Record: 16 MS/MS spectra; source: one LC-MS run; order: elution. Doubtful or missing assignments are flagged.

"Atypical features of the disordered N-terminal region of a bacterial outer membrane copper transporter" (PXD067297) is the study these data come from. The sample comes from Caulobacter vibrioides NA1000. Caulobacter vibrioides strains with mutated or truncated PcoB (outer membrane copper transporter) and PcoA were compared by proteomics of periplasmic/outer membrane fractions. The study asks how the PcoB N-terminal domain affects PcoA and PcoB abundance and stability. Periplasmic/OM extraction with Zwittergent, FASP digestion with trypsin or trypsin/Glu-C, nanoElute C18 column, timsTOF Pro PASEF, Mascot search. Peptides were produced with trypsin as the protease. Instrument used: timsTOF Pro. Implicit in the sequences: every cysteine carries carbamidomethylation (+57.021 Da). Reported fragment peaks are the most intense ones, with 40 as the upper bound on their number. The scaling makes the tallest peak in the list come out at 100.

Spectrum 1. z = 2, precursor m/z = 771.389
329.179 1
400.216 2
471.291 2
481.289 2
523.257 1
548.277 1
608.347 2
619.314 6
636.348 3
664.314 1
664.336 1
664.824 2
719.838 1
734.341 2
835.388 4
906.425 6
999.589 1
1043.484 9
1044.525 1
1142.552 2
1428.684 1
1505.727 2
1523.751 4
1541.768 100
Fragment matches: 548.277 -> y(5) | 619.314 -> y(6) | 734.341 -> y(7) | 835.388 -> y(8) | 906.425 -> y(9) | 1043.484 -> y(10) | 1142.552 -> y(11) | 664.314 -> y(14)++ | 1428.684 -> y(15) | 329.179 -> b(4) | 400.216 -> b(5) | 636.348 -> b(7) | 608.347 -> a(7) | 1541.768 -> prec
Rank 1: LTGGAVHATDATNASR (secure, 99%)
Molecular formula: C62H104N22O24
Monoisotopic mass: 1540.7594 Da
Order taken from the database: T12-R16

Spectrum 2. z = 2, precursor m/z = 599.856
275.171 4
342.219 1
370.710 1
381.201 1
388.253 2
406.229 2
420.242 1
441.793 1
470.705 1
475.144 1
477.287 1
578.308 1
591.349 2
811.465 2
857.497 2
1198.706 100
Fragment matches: 275.171 -> y(3) | 388.253 -> y(4) | 857.497 -> y(9) | 342.219 -> b(3) | 370.710 -> b(7)++ | 811.465 -> b(8) | 406.229 -> b(8)++ | 591.349 -> prec-NH3++ | 1198.706 -> prec
Rank 1: GKRPLMGAIGAK (probable, 90%)
Molecular formula: C52H95N17O13S
Monoisotopic mass: 1197.7016 Da
Order taken from the database: G1-R3, P4-G7, G10-K12

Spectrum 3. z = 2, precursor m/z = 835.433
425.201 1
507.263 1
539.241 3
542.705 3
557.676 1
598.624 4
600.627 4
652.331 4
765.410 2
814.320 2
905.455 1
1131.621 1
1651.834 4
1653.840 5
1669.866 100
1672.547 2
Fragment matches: 425.201 -> y(3) | 539.241 -> y(4) | 652.331 -> y(5) | 765.410 -> y(6) | 507.263 -> b(5) | 905.455 -> b(9) | 1131.621 -> b(11) | 1669.866 -> prec
Rank 1: HLAGQNNVAILNYDK (probable, 90%)
Molecular formula: C73H116N22O23
Monoisotopic mass: 1668.8584 Da
Order taken from the database: H1-Q5, N6-A9, Y13-K15

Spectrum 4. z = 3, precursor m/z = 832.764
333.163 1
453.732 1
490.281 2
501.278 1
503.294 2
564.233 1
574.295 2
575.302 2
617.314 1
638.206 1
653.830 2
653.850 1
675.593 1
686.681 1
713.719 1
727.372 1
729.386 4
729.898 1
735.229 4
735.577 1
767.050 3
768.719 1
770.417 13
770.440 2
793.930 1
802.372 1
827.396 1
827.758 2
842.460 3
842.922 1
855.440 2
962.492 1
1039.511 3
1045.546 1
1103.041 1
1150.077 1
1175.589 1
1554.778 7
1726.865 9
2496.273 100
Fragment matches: 574.295 -> y(5) | 770.417 -> y(7) | 729.386 -> y(14)++ | 793.930 -> y(15)++ | 1039.511 -> b(10) | 653.830 -> b(13)++ | 727.372 -> b(14)++ | 1554.778 -> b(15) | 1726.865 -> b(17) | 1175.589 -> b(23)++ | 2496.273 -> prec
Rank 1: VVSHAAHAHEPGLFTTAPVPAMQK (probable, 90%)
Molecular formula: C112H174N32O31S
Monoisotopic mass: 2495.2743 Da
Order taken from the database: V1-H9, P11-L13, T16-A17, P18-V19, P20-Q23

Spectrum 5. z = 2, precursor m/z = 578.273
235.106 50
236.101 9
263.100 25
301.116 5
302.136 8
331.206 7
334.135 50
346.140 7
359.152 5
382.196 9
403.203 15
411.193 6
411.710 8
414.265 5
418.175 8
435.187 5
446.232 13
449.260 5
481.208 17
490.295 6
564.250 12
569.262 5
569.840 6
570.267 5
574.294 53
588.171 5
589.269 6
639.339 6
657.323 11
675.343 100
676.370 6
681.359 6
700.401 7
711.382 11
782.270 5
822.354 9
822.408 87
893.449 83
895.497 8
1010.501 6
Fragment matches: 331.206 -> y(3) | 446.232 -> y(4) | 574.294 -> y(5) | 675.343 -> y(6) | 822.408 -> y(7) | 411.710 -> y(7)++ | 893.449 -> y(8) | 263.100 -> b(2) | 334.135 -> b(3) | 481.208 -> b(4) | 657.323 -> y(6)-H2O | 403.203 -> y(7)-NH3++ | 564.250 -> b(5)-H2O | 235.106 -> a(2) | 569.262 -> prec-H2O++
Rank 1: DFAFTQDVGR (secure, 99%)
Molecular formula: C51H74N14O17
Monoisotopic mass: 1154.5356 Da
Order taken from the database: D1-F2, V8-R10

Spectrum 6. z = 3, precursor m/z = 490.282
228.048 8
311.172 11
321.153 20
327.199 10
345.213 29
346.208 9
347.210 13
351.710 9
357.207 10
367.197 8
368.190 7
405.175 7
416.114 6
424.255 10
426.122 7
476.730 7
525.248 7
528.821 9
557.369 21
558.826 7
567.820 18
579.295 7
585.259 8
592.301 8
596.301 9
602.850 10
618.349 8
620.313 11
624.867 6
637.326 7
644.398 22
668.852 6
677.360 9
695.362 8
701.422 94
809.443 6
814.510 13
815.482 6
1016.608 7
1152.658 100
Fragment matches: 345.213 -> y(3) | 557.369 -> y(5) | 644.398 -> y(6) | 701.422 -> y(7) | 814.510 -> y(8) | 1016.608 -> y(10) | 327.199 -> y(3)-H2O | 1152.658 -> y(12)-H2O | 637.326 -> b(7)-H2O
Rank 1: ANIPGTTLGSVLPTK (probable, 90%)
Molecular formula: C65H113N17O21
Monoisotopic mass: 1467.8297 Da
Order taken from the database: A1-G5, V11-L12, P13-K15

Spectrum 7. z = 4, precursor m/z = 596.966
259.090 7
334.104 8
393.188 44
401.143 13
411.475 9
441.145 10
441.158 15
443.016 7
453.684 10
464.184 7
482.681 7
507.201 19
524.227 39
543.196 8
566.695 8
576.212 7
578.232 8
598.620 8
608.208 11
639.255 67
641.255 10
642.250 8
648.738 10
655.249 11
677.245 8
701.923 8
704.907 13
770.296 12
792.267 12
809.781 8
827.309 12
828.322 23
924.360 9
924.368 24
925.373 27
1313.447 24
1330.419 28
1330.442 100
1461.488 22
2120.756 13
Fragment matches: 393.188 -> y(3) | 524.227 -> y(4) | 639.255 -> y(5) | 770.296 -> y(6) | 827.309 -> y(7) | 924.368 -> y(8) | 608.208 -> b(11)++ | 1330.442 -> b(12) | 1461.488 -> b(13) | 507.201 -> y(4)-NH3 | 453.684 -> y(8)-H2O++ | 2120.756 -> y(19)-H2O | 334.104 -> int. DMS | 925.373 -> y(8) isotope
Rank 1: DMGM[Oxidation]GNMHHGMDMPGMDMSMR (outside chance, 30%) / DMGMGNM[Oxidation]HHGMDMPGMDMSMR (outside chance, 25%) / DM[Oxidation]GMGNMHHGMDMPGMDMSMR (outside chance, 20%) / DMGMGNMHHGM[Oxidation]DMPGMDMSMR (outside chance, 10%)

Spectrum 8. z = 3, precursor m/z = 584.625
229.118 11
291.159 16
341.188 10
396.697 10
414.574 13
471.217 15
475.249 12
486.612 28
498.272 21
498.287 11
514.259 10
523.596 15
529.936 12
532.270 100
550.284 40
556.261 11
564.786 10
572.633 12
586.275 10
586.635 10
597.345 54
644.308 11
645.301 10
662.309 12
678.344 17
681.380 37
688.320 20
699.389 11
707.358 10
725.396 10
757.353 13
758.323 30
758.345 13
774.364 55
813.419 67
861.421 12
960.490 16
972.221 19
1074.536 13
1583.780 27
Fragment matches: 550.284 -> y(6) | 678.344 -> y(7) | 396.697 -> y(8)++ | 498.272 -> b(5) | 597.345 -> b(6) | 813.419 -> b(8) | 960.490 -> b(9) | 1074.536 -> b(10) | 475.249 -> y(5)-H2O | 532.270 -> y(6)-H2O
Rank 1: MPGVLVTDFNQGTTSGK (probable, 90%)
Molecular formula: C75H122N20O26S
Monoisotopic mass: 1750.8560 Da
Order taken from the database: M1-L5, T7-D8, G12-K17

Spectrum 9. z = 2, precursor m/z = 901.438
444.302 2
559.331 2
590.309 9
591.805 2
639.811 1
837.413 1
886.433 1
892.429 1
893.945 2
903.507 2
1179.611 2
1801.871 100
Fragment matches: 444.302 -> y(3) | 559.331 -> y(4) | 837.413 -> y(6) | 1179.611 -> y(10) | 590.309 -> y(10)++ | 892.429 -> prec-H2O++ | 1801.871 -> prec
Rank 1: SYSLGDGVVSYDDLRR (probable, 90%)
Molecular formula: C77H120N22O28
Monoisotopic mass: 1800.8642 Da
Order taken from the database: S1-D6, G7-S10, Y11-D12, L14-R16

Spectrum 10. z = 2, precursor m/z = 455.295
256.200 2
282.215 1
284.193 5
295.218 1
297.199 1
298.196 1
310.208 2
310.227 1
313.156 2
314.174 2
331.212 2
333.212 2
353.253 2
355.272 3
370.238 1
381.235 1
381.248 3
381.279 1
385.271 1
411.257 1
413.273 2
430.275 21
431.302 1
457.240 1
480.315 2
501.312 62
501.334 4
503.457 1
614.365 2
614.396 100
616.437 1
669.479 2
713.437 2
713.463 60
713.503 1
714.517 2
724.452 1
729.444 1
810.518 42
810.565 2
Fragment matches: 430.275 -> y(4) | 501.312 -> y(5) | 614.396 -> y(6) | 713.463 -> y(7) | 810.518 -> y(8) | 480.315 -> b(5) | 284.193 -> int. VIA | 381.248 -> int. PVIA
Rank 1: VPVIAVVGR (secure, 99%)
Molecular formula: C42H76N12O10
Monoisotopic mass: 908.5807 Da
Order taken from the database: V6-R9

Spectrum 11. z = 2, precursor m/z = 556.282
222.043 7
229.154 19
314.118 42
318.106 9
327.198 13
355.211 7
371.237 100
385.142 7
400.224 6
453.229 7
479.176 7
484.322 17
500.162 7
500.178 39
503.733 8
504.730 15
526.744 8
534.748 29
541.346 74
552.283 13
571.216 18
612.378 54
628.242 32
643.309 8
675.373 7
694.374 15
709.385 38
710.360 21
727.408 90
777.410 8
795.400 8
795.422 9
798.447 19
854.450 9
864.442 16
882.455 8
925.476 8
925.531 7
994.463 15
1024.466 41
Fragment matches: 371.237 -> y(3) | 484.322 -> y(4) | 541.346 -> y(5) | 612.378 -> y(6) | 727.408 -> y(7) | 798.447 -> y(8) | 314.118 -> b(3) | 500.178 -> b(5) | 571.216 -> b(6) | 628.242 -> b(7)
Rank 1: [Gln->pyro-Glu]-QAMADAGIPVR (secure, 99%)
Molecular formula: C47H78N14O15S
Monoisotopic mass: 1110.5492 Da
Order taken from the database: Q1-M3, P9-R11

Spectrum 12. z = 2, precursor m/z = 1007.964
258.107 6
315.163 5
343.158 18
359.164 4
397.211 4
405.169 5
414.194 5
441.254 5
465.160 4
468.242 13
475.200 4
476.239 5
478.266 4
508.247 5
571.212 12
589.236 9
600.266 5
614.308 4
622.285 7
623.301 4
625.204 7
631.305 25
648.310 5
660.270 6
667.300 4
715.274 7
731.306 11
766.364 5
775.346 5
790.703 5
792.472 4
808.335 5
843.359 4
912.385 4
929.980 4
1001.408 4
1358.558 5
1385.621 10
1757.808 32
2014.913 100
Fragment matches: 508.247 -> y(4) | 622.285 -> y(5) | 1757.808 -> y(16) | 258.107 -> b(3) | 468.242 -> b(5) | 631.305 -> b(6) | 2014.913 -> prec
Rank 1: GEAPIYSADLTM[Oxidation]GANFADR (probable, 90%)
Molecular formula: C86H131N23O31S
Monoisotopic mass: 2013.9102 Da
Order taken from the database: G1-A3, P4-I5, S7-A14, F16-R19

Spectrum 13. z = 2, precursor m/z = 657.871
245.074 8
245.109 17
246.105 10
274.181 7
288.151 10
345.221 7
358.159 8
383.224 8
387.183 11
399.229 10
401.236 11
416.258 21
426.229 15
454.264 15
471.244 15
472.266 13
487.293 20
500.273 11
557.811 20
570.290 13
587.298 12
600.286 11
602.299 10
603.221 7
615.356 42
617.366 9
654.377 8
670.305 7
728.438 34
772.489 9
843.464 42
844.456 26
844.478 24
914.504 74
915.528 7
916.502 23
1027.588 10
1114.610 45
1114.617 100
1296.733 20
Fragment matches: 274.181 -> y(2) | 345.221 -> y(3) | 416.258 -> y(4) | 487.293 -> y(5) | 615.356 -> y(6) | 728.438 -> y(7) | 843.464 -> y(8) | 914.504 -> y(9) | 1027.588 -> y(10) | 1114.617 -> y(11) | 557.811 -> y(11)++ | 288.151 -> b(3) | 401.236 -> b(4) | 472.266 -> b(5) | 587.298 -> b(6) | 399.229 -> y(4)-NH3 | 383.224 -> b(4)-H2O | 454.264 -> b(5)-H2O | 387.183 -> int. SLAD
Rank 1: TVSLADIQAAAVR (secure, 99%)
Molecular formula: C56H99N17O19
Monoisotopic mass: 1313.7303 Da
Order taken from the database: T1-V2, V12-R13

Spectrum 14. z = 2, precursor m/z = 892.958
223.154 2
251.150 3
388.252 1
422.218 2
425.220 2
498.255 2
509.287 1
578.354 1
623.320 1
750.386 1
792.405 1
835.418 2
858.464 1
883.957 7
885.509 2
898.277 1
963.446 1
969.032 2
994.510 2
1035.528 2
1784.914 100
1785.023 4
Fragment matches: 623.320 -> y(5) | 1035.528 -> y(9) | 251.150 -> b(2) | 422.218 -> b(4) | 750.386 -> b(8) | 994.510 -> b(10) | 223.154 -> a(2) | 883.957 -> prec-H2O++ | 1784.914 -> prec
Rank 1: HLGNLAGSMLPADVYAR (probable, 90%)
Molecular formula: C78H125N23O23S
Monoisotopic mass: 1783.9039 Da
Order taken from the database: H1-L2, G3-N4, L5-S8, M9-L10, P11-A12, D13-R17

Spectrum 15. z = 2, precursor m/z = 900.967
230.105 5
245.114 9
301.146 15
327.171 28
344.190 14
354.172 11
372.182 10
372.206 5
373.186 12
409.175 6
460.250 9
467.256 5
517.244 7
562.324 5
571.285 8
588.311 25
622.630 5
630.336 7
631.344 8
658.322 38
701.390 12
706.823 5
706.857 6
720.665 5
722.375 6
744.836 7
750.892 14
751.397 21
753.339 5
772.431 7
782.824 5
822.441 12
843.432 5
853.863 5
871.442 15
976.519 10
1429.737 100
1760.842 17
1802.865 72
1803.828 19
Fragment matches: 460.250 -> y(4) | 588.311 -> y(5) | 701.390 -> y(6) | 772.431 -> y(7) | 976.519 -> y(9) | 1429.737 -> y(13) | 750.892 -> y(14)++ | 301.146 -> b(4) | 372.182 -> b(5) | 571.285 -> y(5)-NH3 | 706.857 -> y(13)-NH3++ | 354.172 -> b(5)-H2O | 344.190 -> a(5) | 658.322 -> int. PVEQGF | 751.397 -> y(14)++ isotope
Rank 1: SAAAAPVEQGFAIQLDGR (probable, 90%)
Molecular formula: C78H125N23O26
Monoisotopic mass: 1799.9166 Da
Order taken from the database: S1-A4, P6-Q9, G10-F11, L15-R18

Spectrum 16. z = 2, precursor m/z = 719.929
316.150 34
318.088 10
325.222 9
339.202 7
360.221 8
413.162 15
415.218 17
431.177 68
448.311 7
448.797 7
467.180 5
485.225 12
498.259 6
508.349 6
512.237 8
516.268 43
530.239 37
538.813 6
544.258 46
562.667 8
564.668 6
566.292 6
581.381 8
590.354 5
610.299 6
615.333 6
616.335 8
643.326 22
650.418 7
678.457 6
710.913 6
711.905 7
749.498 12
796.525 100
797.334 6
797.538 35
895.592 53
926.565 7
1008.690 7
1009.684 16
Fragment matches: 360.221 -> y(4) | 796.525 -> y(8) | 895.592 -> y(9) | 1008.690 -> y(10) | 316.150 -> b(3) | 431.177 -> b(4) | 544.258 -> b(5) | 643.326 -> b(6) | 413.162 -> b(4)-H2O | 615.333 -> a(6) | 710.913 -> prec-H2O++ | 415.218 -> int. SDIV | 508.349 -> int. PILLA
Rank 1: LDSDIVPILLAAAK (probable, 90%)
Molecular formula: C66H115N15O20
Monoisotopic mass: 1437.8443 Da
Order taken from the database: L1-S3, P7-L10, A11-K14